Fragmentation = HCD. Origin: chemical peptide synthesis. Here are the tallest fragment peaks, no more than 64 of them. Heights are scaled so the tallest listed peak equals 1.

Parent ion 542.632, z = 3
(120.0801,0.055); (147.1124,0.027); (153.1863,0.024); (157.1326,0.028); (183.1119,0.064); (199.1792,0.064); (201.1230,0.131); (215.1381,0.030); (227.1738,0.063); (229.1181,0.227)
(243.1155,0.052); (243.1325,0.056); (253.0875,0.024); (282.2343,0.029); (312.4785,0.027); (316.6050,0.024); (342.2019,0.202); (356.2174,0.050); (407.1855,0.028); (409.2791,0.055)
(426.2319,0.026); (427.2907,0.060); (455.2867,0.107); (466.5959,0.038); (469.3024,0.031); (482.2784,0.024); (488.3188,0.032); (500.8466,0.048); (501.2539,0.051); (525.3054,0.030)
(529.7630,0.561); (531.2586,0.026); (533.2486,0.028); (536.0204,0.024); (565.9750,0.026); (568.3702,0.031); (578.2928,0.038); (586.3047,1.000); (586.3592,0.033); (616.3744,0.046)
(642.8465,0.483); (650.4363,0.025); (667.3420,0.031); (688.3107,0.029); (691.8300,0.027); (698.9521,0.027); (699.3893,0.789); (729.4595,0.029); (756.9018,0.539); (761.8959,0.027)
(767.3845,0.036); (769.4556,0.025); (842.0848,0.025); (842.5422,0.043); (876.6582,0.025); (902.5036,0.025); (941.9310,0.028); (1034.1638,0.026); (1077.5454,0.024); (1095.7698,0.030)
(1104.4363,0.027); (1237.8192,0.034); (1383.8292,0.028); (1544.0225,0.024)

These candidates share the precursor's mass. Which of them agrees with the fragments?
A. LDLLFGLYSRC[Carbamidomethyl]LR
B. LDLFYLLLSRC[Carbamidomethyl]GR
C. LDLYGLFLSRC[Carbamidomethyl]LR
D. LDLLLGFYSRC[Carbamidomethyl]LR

D
Matched b and y ions: 7 for A, 5 for B, 5 for C and 10 for D.

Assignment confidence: confident
Peak assignments: 501.2539 y7^2, 529.7630 y8^2, 586.3047 y9^2, 642.8465 y10^2, 699.3893 y11^2, 466.5959 y11^3, 756.9018 y12^2, 229.1181 b2, 342.2019 b3, 455.2867 b4, 568.3702 b5, 201.1230 a2, 427.2907 a4, 199.1792 internal LL-CO, 227.1738 internal LL, 120.0801 imm(F)